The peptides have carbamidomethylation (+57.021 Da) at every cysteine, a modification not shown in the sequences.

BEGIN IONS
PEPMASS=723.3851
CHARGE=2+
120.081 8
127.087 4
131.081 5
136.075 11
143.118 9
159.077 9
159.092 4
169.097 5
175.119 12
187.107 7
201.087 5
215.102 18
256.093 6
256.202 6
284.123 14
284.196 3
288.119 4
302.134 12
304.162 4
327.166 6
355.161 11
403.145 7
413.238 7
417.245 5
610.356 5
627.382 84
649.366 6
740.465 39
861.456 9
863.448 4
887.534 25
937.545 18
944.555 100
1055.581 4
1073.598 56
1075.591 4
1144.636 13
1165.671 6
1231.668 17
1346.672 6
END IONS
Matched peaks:
ion	m/z
imm(F)	120.081
internal-SA-CO	131.081
internal-SA	159.077
y1	175.119
a2	187.107
internal-AE	201.087
b2	215.102
b3-H2O	284.123
internal-SAE	288.119
b3	302.134
y2	304.162
b4-H2O	355.161
internal-DSAE	403.145
y3	417.245
y5-NH3	610.356
y5	627.382
y6	740.465
y7	887.534
y8	944.555
y9-H2O	1055.581
y9	1073.598
y10	1144.636
y11	1231.668
Candidate: VDSAEGFLPLLER
Confidence: near certain, 99%
Next best: nothing close
Precursor mass error: -0.4 ppm; Intensity explained: 80%; Bonds covered: 10 of 12; Observed mass: 1444.756 Da; Residues whose order the peaks leave open: V1-D2, P9-L10

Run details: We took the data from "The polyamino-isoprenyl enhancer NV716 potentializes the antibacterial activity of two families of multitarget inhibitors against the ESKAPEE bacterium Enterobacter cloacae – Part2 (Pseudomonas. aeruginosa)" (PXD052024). The biological source of the sample is Pseudomonas aeruginosa BWHPSA046. Experimental condition: strain: PAO1; material: total cell lysate; extract: streptavidin enrichment of desthiobiotin-clicked proteins. The digesting enzyme was trypsin. MS instrument: Q Exactive Plus. Note that fragments of known charge are reported as if singly charged.